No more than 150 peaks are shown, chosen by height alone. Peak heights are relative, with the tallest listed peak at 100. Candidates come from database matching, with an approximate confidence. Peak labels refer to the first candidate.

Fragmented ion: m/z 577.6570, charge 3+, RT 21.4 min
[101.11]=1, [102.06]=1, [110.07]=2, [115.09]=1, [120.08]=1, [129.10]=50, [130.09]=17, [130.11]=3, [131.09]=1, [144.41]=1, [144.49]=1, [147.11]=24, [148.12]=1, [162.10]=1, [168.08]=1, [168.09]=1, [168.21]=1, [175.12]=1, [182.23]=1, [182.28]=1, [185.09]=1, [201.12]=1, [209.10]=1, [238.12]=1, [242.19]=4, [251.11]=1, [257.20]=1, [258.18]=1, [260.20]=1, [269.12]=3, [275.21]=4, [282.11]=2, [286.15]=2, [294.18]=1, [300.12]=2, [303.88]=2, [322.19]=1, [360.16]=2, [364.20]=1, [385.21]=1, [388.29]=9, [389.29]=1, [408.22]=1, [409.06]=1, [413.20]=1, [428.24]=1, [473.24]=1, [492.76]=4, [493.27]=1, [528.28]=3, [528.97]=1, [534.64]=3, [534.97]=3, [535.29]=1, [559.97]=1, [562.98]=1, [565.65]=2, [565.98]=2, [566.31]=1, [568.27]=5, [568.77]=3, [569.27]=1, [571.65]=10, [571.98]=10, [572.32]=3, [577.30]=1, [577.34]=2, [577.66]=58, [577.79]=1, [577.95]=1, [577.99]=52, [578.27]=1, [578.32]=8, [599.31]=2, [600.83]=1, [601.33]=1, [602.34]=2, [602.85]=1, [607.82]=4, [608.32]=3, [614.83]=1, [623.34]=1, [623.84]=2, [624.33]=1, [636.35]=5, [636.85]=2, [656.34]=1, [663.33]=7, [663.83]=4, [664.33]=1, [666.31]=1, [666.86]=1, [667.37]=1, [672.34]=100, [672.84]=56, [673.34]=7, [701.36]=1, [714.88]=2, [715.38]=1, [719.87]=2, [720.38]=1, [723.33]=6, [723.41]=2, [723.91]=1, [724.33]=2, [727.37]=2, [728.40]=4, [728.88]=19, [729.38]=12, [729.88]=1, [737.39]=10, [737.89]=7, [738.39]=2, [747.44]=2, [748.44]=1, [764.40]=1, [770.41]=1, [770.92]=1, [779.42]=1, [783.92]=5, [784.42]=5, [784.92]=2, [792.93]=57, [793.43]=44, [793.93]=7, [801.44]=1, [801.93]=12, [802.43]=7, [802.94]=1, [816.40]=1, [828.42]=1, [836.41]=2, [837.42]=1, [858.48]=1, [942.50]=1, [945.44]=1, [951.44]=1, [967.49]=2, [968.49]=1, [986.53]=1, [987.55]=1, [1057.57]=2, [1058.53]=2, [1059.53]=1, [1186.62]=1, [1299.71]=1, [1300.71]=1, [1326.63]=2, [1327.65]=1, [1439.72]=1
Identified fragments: 147.11 (y1 +K), 275.21 (y2 +K), 388.29 (y3 +L), 747.44 (y6 +PFD), 602.34 (y10++), 666.86 (y11++ +E), 723.41 (y12++ +L), 534.64 (y13+++ +R), 286.15 (b2 +ER), 528.28 (b4 +LE), 599.31 (b5 +A), 727.37 (b6 +Q), 828.42 (b7 +T), 492.76 (b8++ +R), 614.83 (b10++ +PF), 672.34 (b11++ +D), 728.88 (b12++ +L), 792.93 (b13++ +K), 129.10 (y1-H2O), 130.09 (y1-NH3), 257.20 (y2-H2O), 258.18 (y2-NH3), 987.55 (y8-NH3), 269.12 (b2-NH3), 967.49 (b8-NH3), 1326.63 (b11-NH3), 663.33 (b11-H2O++), 1439.72 (b12-NH3), 719.87 (b12-H2O++), 783.92 (b13-H2O++), 102.06 (a1), 571.65 (precursor-H2O+++), 577.66 (precursor+++), 242.19 (internal LK), 360.16 (internal PFD), 473.24 (internal PFDL), 601.33 (internal PFDLK), 101.11 (imm(K)), 120.08 (imm(F)), 130.11 (y1-H2O isotope), 131.09 (y1-NH3 isotope), 148.12 (y1 isotope), 389.29 (y3 isotope), 493.27 (b8++ isotope), 571.98 (precursor-H2O+++ isotope), 572.32 (precursor-H2O+++ 2nd isotope), 577.99 (precursor+++ isotope), 578.32 (precursor+++ 2nd isotope), 602.85 (y10++ isotope), 663.83 (b11-H2O++ isotope), 664.33 (b11-H2O++ 2nd isotope), 667.37 (y11++ isotope), 672.84 (b11++ isotope), 673.34 (b11++ 2nd isotope), 720.38 (b12-H2O++ isotope), 723.91 (y12++ isotope), 729.38 (b12++ isotope), 729.88 (b12++ 2nd isotope), 748.44 (y6 isotope), 784.42 (b13-H2O++ isotope), 784.92 (b13-H2O++ 2nd isotope), 793.43 (b13++ isotope), 793.93 (b13++ 2nd isotope), 968.49 (b8-NH3 isotope), 1327.65 (b11-NH3 isotope)
Leading candidate: ERLEAQTRPFDLKK (99%)
Elemental formula: C76H127N23O23 | Precursor error: +1.0 ppm | Intensity explained: 82% | Bonds covered: 12 of 13 | Protein: Myosin-7 (MYH7, P12883) | Protein positions: 22-35 | Taxon: Homo sapiens | Observed mass: 1729.949 Da | Order taken from the database: P9-F10

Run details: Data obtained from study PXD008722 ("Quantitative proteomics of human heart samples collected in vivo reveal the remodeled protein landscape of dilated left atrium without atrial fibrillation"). Biological source: Homo sapiens. The sample: material: right atrium biopsy; clinical group: mitral valve regurgitation; fraction: 1. Cleavage enzyme: trypsin. Measured on Q Exactive (HCD).